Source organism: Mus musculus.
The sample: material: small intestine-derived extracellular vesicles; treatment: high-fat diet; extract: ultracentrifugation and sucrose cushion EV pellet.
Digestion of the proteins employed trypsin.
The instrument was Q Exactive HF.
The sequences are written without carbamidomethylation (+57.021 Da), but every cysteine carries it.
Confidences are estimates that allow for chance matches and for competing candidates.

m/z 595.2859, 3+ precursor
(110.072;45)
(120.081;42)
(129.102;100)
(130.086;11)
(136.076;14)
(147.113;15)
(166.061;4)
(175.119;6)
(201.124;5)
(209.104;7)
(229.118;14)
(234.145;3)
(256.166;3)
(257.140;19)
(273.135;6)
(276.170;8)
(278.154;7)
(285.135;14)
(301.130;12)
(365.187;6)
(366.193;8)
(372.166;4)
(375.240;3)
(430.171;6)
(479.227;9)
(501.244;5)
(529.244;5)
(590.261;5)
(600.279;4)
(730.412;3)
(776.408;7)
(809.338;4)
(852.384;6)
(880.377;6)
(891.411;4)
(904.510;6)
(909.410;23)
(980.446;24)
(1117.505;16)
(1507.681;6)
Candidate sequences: {"FKVEYHAGGSTQNSMK": "high, 99%"}
PTMs: none; Chemical formula: C77H118N22O25S; Calculated mass: 1782.8359 Da; Intensity explained: 79%; Bond coverage: 10 of 15; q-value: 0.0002; Protein's organism: Mus musculus; Precursor neutral mass: 1782.836 Da
Annotation: 110.072: imm(H) | 120.081: imm(F) | 129.102: y1-H2O | 130.086: y1-NH3 | 136.076: imm(Y) | 147.113: y1 | 201.124: internal VE-CO | 209.104: internal HA | 229.118: internal VE | 273.135: internal YH-CO | 276.170: b2 | 278.154: y2 | 301.130: internal YH | 365.187: y3 | 372.166: internal YHA | 375.240: b3 | 430.171: internal EYH | 479.227: y4 | 529.244: internal VEYH | 590.261: y5-NH3 | 852.384: y8 | 909.410: y9 | 980.446: y10 | 1117.505: y11